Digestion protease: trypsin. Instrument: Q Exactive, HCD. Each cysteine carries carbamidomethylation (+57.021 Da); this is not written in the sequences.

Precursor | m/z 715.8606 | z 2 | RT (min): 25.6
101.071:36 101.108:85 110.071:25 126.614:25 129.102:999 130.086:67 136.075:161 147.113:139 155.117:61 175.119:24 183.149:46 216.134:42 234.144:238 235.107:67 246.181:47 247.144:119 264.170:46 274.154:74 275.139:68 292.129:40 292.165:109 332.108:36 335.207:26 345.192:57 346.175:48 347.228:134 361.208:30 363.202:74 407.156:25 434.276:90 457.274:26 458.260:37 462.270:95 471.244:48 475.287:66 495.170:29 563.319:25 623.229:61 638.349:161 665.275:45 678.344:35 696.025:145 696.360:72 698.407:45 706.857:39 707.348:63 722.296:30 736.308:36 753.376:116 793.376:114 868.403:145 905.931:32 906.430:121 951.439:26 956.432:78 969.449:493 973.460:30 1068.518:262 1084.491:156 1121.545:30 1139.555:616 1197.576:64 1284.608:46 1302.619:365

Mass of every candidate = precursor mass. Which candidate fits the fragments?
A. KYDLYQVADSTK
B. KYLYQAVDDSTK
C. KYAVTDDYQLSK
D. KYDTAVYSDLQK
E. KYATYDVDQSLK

C
Matching the b and y ions to the spectrum gives 5 for A, 6 for B, 21 for C, 7 for D and 12 for E.

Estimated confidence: 99%
Identified fragments:
| m/z | ion |
|---|---|
| 101.071 | Imm-Q |
| 101.108 | a(1) |
| 129.102 | y(1)-H2O |
| 130.086 | y(1)-NH3 |
| 136.075 | Imm-Y |
| 147.113 | y(1) |
| 216.134 | y(2)-H2O |
| 234.144 | y(2) |
| 235.107 | int(YA) |
| 264.170 | a(2) |
| 274.154 | b(2)-H2O |
| 275.139 | b(2)-NH3 |
| 292.129 | int(YQ) |
| 292.165 | b(2) |
| 332.108 | int(TDD) |
| 335.207 | a(3) |
| 345.192 | b(3)-H2O |
| 346.175 | b(3)-NH3 |
| 347.228 | y(3) |
| 363.202 | b(3) |
| 407.156 | int(DYQ) |
| 434.276 | a(4) |
| 457.274 | y(4)-H2O |
| 458.260 | y(4)-NH3 |
| 462.270 | b(4) |
| 475.287 | y(4) |
| 495.170 | int(TDDY) |
| 563.319 | b(5) |
| 638.349 | y(5) |
| 678.344 | b(6) |
| 706.857 | precursor-H2O²⁺ |
| 707.348 | precursor-NH3²⁺ |
| 753.376 | y(6) |
| 793.376 | b(7) |
| 868.403 | y(7) |
| 951.439 | y(8)-H2O |
| 956.432 | b(8) |
| 969.449 | y(8) |
| 1068.518 | y(9) |
| 1084.491 | b(9) |
| 1121.545 | y(10)-H2O |
| 1139.555 | y(10) |
| 1197.576 | b(10) |
| 1284.608 | b(11) |
| 1302.619 | y(11) |